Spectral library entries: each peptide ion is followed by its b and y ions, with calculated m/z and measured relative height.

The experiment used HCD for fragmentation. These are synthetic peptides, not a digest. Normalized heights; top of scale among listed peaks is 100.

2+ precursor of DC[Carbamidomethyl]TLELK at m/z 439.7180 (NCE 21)
147.113 21% y1
260.197 24% y2
276.065 45% b2
377.113 8% b3
382.205 25% y6 2+
389.239 12% y3
490.197 2% b4
502.324 25% y4
603.371 100% y5
619.239 5% b5
732.323 7% b6
763.402 2% y6

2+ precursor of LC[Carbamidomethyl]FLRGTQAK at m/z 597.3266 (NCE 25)
147.113 100% y1
218.150 20% y2
274.122 20% b2
346.208 2% y3
421.190 6% b3
460.769 8% y8 2+
488.755 7% b8 2+
504.278 6% y5
540.785 27% y9 2+
660.379 4% y6
690.376 5% b5
773.463 6% y7
848.445 4% b7
920.531 20% y8
976.503 18% b8
1080.562 3% y9

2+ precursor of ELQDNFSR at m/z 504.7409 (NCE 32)
175.119 16% y1
243.134 6% b2
262.151 33% y2
371.193 1% b3
383.678 5% y6 2+
409.219 25% y3
440.220 2% y7 2+
523.262 49% y4
638.289 100% y5
766.348 84% y6
879.432 4% y7

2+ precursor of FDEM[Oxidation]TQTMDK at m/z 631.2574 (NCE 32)
147.113 74% y1
262.140 59% y2
263.103 100% b2
392.145 28% b3
393.180 38% y3
494.228 54% y4
622.286 33% y5
723.334 77% y6
870.370 40% y7
999.412 37% y8
1114.439 52% y9

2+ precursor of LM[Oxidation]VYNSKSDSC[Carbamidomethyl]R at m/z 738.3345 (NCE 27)
175.119 15% y1
261.127 100% b2
360.195 65% b3
422.182 53% y3
558.741 38% y9 2+
608.275 66% y10 2+
624.241 36% y5
681.792 46% y11 2+
752.336 24% y6
839.368 47% y7
953.411 61% y8
1054.487 23% b9
1116.474 78% y9
1215.542 65% y10

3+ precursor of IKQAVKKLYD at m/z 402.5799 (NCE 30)
134.045 28% y1
221.145 1% b4 2+
242.186 7% b2
297.108 27% y2
333.695 1% y5 2+
334.726 1% b6 2+
383.229 2% y6 2+
398.774 8% b7 2+
410.192 1% y3
418.747 3% y7 2+
441.282 4% b4
455.316 4% b8 2+
482.777 17% y8 2+
536.847 4% b9 2+
546.824 100% y9 2+
666.382 16% y5
668.445 5% b6
765.451 5% y6
796.540 6% b7
836.488 12% y7
964.546 3% y8

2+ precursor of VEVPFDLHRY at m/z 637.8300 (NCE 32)
182.081 1% y1
229.118 83% b2
328.187 4% b3
338.182 4% y2
352.180 1% y5 2+
425.714 4% y6 2+
474.240 58% y7 2+
475.241 8% y3
523.775 8% y8 2+
588.325 18% y4
703.352 19% y5
850.421 21% y6
947.473 100% y7
1046.542 13% y8
1175.584 3% y9

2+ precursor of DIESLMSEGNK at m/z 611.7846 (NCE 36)
147.113 61% y1
229.118 98% b2
261.156 24% y2
318.177 71% y3
358.161 23% b3
445.193 32% b4
447.220 35% y4
534.252 100% y5
665.292 87% y6
778.376 32% y7
865.408 65% y8
994.451 55% y9

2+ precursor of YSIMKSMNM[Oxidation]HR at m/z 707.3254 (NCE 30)
175.119 30% y1
251.103 34% b2
364.187 47% b3
460.215 27% y7 2+
495.227 10% b4
525.736 58% y8 2+
573.256 13% y4
582.278 36% y9 2+
625.794 41% y10 2+
704.297 14% y5
791.329 100% y6
919.424 76% y7
1050.464 43% y8

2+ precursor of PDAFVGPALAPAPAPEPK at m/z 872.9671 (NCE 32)
147.113 3% y1
213.087 38% b2
244.166 31% y2
284.124 100% b3
373.208 1% y3
431.193 62% b4
470.261 34% y4
530.261 16% b5
541.298 4% y5
579.830 1% y12 2+
587.282 6% b6
638.351 51% y6
709.388 5% y7
755.372 5% b8
806.441 62% y8
868.456 4% b9
877.478 29% y9
939.493 4% b10
990.562 9% y10
1061.599 4% y11
1107.583 2% b12
1158.652 39% y12
1215.673 66% y13
1314.742 16% y14
1461.810 2% y15

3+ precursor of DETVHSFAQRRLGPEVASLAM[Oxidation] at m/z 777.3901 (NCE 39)
166.053 100% y1
237.090 44% y2
245.077 29% b2
346.124 18% b3
350.174 2% y3
445.193 1% b4
582.252 8% b5
664.329 4% b11 2+
669.284 4% b6
749.381 2% b13 2+
831.443 2% y15 2+
862.429 22% b15 2+
874.959 2% y16 2+
943.489 2% y17 2+
947.482 10% b17 2+
990.998 18% b18 2+
1047.540 6% b19 2+
1083.059 3% b20 2+